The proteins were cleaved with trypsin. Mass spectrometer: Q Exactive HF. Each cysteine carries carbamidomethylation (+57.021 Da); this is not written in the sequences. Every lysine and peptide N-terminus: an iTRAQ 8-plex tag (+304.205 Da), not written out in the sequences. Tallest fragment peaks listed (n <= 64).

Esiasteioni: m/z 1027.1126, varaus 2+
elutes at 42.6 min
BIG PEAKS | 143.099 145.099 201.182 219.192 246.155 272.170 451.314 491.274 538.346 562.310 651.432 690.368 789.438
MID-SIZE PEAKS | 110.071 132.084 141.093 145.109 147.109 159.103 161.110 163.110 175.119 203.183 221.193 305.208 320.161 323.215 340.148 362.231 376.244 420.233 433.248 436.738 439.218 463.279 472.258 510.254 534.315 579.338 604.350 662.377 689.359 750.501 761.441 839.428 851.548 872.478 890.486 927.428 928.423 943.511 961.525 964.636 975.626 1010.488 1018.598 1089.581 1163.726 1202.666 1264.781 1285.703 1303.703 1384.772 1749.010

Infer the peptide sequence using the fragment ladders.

The neutral mass is 2052.211 Da for the 2+ precursor at m/z 1027.1126.

Beginning at water plus a proton (19.018), read the y ions from the C-terminus:
y1 451.314: +432.296 = K(+304.21)
y2 538.346: +87.032 = S
y3 651.432: +113.086 = L/I
y4 750.501: +99.069 = V
y5 851.548: +101.047 = T
y6 964.636: +113.088 = L/I
y8 1163.726: +199.090 = perhaps A + Q (order unknown)
y9 1264.781: +101.055 = T
What remains between the final y ion and the whole peptide (MH+)? 788.44 = a gap, not read here

b series, read from the N-terminus, beginning at a proton (1.007):
b1 362.231: +361.224 = G with the terminal +304.21
b2 491.274: +129.043 = E
b3 562.310: +71.036 = A
b4 690.368: +128.058 = Q
b5 789.438: +99.070 = V
b6 890.486: +101.048 = T
b7 961.525: +71.039 = A
b8 1089.581: +128.056 = Q
b9 1202.666: +113.085 = L/I
b10 1303.703: +101.037 = T

The assignment is GEAQVTAQLTVLSK, and calculation gives its mass as 2052.204 Da. The masses do not tell L from I, so that choice is not read from the ladders.

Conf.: 99%
Peak identities: 451.314 [y1] | 538.346 [y2] | 651.432 [y3] | 750.501 [y4] | 851.548 [y5] | 964.636 [y6] | 1163.726 [y8] | 1264.781 [y9] | 362.231 [b1] | 491.274 [b2] | 562.310 [b3] | 690.368 [b4] | 789.438 [b5] | 890.486 [b6] | 961.525 [b7] | 1089.581 [b8] | 1202.666 [b9] | 1303.703 [b10] | 872.478 [b6-H2O] | 943.511 [b7-H2O] | 1285.703 [b10-H2O] | 1384.772 [b11-H2O] | 463.279 [a2] | 534.315 [a3] | 662.377 [a4] | 761.441 [a5] | 1018.598 [parent-NH3²⁺]